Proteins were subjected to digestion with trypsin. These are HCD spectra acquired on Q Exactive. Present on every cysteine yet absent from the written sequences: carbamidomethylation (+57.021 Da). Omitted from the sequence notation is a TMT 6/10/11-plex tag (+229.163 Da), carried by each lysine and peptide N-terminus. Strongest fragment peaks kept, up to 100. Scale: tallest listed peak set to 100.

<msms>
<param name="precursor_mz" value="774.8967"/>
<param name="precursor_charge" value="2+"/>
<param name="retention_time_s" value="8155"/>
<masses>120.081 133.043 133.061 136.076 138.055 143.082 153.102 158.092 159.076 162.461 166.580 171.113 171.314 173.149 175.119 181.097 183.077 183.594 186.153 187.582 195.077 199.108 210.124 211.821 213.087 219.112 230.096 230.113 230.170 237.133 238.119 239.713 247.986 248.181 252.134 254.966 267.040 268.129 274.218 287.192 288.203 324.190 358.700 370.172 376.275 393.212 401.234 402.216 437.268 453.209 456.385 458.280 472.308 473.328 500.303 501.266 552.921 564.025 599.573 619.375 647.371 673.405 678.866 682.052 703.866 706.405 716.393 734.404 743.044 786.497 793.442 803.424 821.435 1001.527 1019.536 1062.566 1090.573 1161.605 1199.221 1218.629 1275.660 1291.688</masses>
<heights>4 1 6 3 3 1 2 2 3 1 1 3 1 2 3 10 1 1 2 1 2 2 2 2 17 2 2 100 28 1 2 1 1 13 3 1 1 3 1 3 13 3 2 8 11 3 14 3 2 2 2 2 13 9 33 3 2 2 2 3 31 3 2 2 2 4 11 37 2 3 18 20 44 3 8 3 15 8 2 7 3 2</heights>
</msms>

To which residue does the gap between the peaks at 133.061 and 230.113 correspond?
The distance between the peaks is 97.052, which fits the residue mass of proline (P), 97.053.

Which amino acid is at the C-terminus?
N (asparagine).

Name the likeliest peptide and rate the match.
GNVFSSPTAAGTPN (prob. 0.99)

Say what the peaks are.
imm F = 120.08 | y(1) = 133.06 | internal AA = 143.08 | internal GT = 159.08 | internal PT-CO = 171.11 | internal PT-H2O = 181.10 | internal PT = 199.11 | y(2)-NH3 = 213.09 | y(2) = 230.11 | intact tag = 230.17 | b(1) = 287.19 | y(4)-H2O = 370.17 | b(2) = 401.23 | a(3) = 472.31 | b(3) = 500.30 | a(4) = 619.38 | b(4) = 647.37 | a(5) = 706.41 | b(5)-H2O = 716.39 | b(5) = 734.40 | a(6) = 793.44 | b(6)-H2O = 803.42 | b(6) = 821.44 | b(8)-H2O = 1001.53 | b(8) = 1019.54 | b(9) = 1090.57 | b(10) = 1161.61 | b(11) = 1218.63

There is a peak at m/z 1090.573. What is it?
The signal at m/z 1090.573 is annotated b(9): the first 9 residues (GNVFSSPTA), charge 1+.

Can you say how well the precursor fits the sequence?
Calculation gives m/z 774.8964, hence an error of +0.4 ppm.